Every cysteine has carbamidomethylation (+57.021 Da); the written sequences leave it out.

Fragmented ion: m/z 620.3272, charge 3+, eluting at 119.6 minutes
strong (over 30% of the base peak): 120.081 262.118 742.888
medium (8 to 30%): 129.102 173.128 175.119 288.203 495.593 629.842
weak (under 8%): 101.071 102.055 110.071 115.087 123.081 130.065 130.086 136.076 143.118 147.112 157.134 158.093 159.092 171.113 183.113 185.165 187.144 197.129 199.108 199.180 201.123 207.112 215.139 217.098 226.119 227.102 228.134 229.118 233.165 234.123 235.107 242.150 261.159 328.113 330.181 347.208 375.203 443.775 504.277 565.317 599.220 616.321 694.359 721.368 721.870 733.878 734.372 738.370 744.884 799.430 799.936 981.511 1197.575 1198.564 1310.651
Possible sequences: {"GGFLPEEQDRLLSELR": "99%"}
Molecular formula: C81H131N23O27
Theoretical neutral mass: 1857.9585 Da
Precursor mass error: +0.7 ppm
Protein: Kinesin-like protein KIF15 (KIF15, Q9NS87)
Organism: Homo sapiens
Observed mass: 1857.960 Da
Order taken from the database: G1-F3, Q8-D9, R10-L12
Assignments:
742.888 → y12(2+)
120.081 → F immonium
262.118 → b3
288.203 → y2
175.119 → y1
173.128 → int LS-CO
629.842 → y10(2+)
347.208 → a4
694.359 → y11(2+)
443.775 → y7(2+)
201.123 → int LS
799.936 → y13(2+) iso1
233.165 → int FL-CO
799.430 → y13(2+)
734.372 → y12-NH3(2+)
101.071 → Q immonium
102.055 → E immonium
227.102 → int PE
565.317 → y9(2+)
375.203 → b4
733.878 → y12-H2O(2+)
183.113 → int LS-H2O
504.277 → y4
199.108 → int PE-CO
261.159 → int FL
721.870 → b13(2+)
234.123 → a3
158.093 → y1-NH3

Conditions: Organism of origin: Homo sapiens. Sample details: strain: primary erythroid progenitor (CFU-E) cells; material: whole cell lysate; clinical group: healthy donor; treatment: unstimulated, growth factor deprived; method: label-free LC-MS/MS, Q Exactive. Peptides were produced with trypsin as the protease. Fragmented using HCD.